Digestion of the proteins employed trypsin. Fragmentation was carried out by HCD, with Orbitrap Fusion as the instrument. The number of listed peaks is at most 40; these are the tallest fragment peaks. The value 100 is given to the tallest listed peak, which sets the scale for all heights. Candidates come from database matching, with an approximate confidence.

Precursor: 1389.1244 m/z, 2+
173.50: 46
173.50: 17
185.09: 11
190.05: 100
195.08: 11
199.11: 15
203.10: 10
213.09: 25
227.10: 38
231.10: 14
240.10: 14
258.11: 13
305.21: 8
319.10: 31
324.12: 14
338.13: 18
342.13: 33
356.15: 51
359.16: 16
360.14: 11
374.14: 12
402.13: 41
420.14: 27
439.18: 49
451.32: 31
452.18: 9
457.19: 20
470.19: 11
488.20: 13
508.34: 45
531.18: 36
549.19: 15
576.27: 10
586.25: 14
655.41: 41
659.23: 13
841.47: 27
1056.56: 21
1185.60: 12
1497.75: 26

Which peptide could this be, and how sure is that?
(+42.01)-M(+15.99)ETEQPEETFPNTETNGEFGK(+304.21) 99%

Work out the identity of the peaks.
190.05 is b1 | 356.15 is b3-CH4SO | 508.34 is y2 | 402.13 is b3-H2O | 655.41 is y3 | 227.10 is int PE | 531.18 is b4-H2O | 342.13 is int ETE-H2O | 451.32 is y1 | 319.10 is b2 | 841.47 is y5 | 420.14 is b3 | 1497.75 is y11 | 213.09 is int ET-H2O | 1056.56 is y7 | 457.19 is int PEET | 359.16 is int TEQ | 549.19 is b4 | 199.11 is int PE-CO | 231.10 is int ET | 240.10 is int EQ-H2O | 488.20 is int ETEQ | 258.11 is int EQ | 659.23 is b5-H2O | 1185.60 is y8 | 360.14 is int ETE | 203.10 is int ET-CO | 305.21 is cleaved tag

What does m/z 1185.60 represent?
The peak at m/z 1185.60 comes from y8, that is, the last 8 residues (ETNGEFGK), charge 1+.

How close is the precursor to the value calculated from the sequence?
Calculated m/z: 1389.1246; error: -0.1 ppm.

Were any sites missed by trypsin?
None.